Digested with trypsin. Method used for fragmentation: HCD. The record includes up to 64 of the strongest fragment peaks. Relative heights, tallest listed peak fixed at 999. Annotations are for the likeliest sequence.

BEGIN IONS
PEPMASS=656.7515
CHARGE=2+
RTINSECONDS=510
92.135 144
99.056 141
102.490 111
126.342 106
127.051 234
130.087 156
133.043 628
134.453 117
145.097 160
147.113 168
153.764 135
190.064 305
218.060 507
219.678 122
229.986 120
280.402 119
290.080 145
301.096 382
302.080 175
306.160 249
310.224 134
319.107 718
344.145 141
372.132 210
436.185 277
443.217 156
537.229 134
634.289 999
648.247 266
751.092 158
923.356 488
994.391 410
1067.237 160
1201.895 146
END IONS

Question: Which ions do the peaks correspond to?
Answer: 130.087 (y_1-NH3+), 133.043 (a_1+), 147.113 (y_1+), 190.064 (a_2+), 218.060 (b_2+), 290.080 (internal-C(+57.02)E), 301.096 (b_3-H2O+), 319.107 (b_3+), 372.132 (b_4-H2O+), 436.185 (y_3+), 537.229 (y_4+), 634.289 (y_5+), 648.247 (precursor-NH3++), 923.356 (y_7+), 994.391 (y_8+)

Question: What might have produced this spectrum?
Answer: C(+57.02)GTAC(+57.02)EPTC(+57.02)EK [99%]